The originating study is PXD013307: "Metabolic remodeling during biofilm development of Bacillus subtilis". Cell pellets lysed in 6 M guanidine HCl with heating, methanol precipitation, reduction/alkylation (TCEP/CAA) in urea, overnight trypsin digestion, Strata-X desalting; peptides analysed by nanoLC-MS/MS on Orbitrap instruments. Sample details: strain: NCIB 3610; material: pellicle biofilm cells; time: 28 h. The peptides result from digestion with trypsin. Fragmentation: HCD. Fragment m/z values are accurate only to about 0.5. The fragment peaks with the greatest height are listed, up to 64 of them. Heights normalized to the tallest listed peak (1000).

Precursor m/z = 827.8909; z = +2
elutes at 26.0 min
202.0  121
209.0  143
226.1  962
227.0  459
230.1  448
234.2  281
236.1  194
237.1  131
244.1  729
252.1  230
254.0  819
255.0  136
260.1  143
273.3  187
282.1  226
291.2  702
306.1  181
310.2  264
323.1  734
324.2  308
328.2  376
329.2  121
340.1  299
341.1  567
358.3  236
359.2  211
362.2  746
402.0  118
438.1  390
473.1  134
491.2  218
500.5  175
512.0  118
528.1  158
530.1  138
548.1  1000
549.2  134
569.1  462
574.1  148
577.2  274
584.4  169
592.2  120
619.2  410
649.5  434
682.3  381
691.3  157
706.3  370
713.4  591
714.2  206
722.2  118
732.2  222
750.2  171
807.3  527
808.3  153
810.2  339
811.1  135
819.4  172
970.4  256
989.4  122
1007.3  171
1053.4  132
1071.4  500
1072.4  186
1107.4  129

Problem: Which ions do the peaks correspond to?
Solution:
- a2, 202.0
- b2, 230.1
- y2, 234.2
- y3, 291.2
- b3-H2O, 340.1
- b3-NH3, 341.1
- b3, 358.3
- y4, 362.2
- b4-NH3, 438.1
- y5-H2O, 530.1
- y5, 548.1
- y5 isotope, 549.2
- b5, 584.4
- y6, 619.2
- y12++, 649.5
- y7, 706.3
- y13++, 713.4
- y8, 807.3
- y8 isotope, 808.3
- y9, 970.4
- y10-H2O, 1053.4
- y10, 1071.4
- y10 isotope, 1072.4
- b10, 1107.4

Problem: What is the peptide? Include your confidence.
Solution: {"NDKPETYTSAWAGSK": 0.99}

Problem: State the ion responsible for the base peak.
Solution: At m/z 548.1: y5, corresponding to the last 5 residues (WAGSK), charge 1+.

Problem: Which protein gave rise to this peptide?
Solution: Uncharacterized membrane protein YvbJ (yvbJ, O32247), residues 465 to 479.

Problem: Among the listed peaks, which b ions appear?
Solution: b2, b3, b5 and b10.

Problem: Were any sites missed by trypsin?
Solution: No, none.